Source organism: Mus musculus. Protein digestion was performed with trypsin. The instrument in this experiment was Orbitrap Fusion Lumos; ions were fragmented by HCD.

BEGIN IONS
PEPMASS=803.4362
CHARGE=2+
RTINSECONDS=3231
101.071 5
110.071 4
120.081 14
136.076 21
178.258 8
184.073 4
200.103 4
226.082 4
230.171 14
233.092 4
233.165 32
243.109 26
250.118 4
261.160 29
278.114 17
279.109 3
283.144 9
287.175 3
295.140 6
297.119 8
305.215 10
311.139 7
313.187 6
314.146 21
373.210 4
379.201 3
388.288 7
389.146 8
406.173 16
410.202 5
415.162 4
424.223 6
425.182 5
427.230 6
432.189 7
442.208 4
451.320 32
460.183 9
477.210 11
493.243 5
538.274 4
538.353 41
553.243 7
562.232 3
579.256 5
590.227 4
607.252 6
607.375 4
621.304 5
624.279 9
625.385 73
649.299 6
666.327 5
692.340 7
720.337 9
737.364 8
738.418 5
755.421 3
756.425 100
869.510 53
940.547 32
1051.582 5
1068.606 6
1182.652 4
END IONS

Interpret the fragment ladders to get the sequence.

Converting the precursor at m/z 803.4362 (2+) to neutral mass gives 1604.858 Da.

Here is the y series, read from the C-terminus and starting from water plus a proton (19.018):
y1 451.320: +432.302 = K(+304.21)
y2 538.353: +87.033 = S
y3 625.385: +87.032 = S
y4 756.425: +131.040 = M
y5 869.510: +113.085 = L/I
y6 940.547: +71.037 = A
y7 1068.606: +128.059 = Q
y8 1182.652: +114.046 = N
Subtracting the last y ion from MH+: 423.21 = a gap, left open

b ladder from the N-terminus, baseline proton = 1.007:
b2 261.160: +260.153 = a mass that would fit F + L/I
b3 424.223: +163.063 = Y
b5 666.327: +242.104 = a mass that would fit N + Q
b6 737.364: +71.037 = A

Together the steps give [260.153 Da]YNQALMSSK(+304.21), with each open stretch written as its mass. Read L as L or I.

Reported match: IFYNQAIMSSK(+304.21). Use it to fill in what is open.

260.153 Da is IF, whose residues add up to 260.152.
Calculated mass 1604.856 Da; observed 1604.858 Da.

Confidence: 0.99
Identified fragments: 101.071 immonium Q, 120.081 immonium F, 136.076 immonium Y, 200.103 int(QA), 233.165 a2, 243.109 int(NQ), 250.118 int(YN-CO), 261.160 b2, 278.114 int(YN), 283.144 int(FY-CO), 305.215 whole tag, 311.139 int(FY), 313.187 int(QAI), 314.146 int(NQA), 406.173 int(YNQ), 424.223 b3, 425.182 int(FYN), 427.230 int(NQAI), 451.320 y1, 477.210 int(YNQA), 538.353 y2, 553.243 int(FYNQ), 607.375 y3-H2O, 625.385 y3, 649.299 b5-NH3, 666.327 b5, 720.337 b6-NH3, 737.364 b6, 738.418 y4-H2O, 756.425 y4, 869.510 y5, 940.547 y6, 1051.582 y7-NH3, 1068.606 y7, 1182.652 y8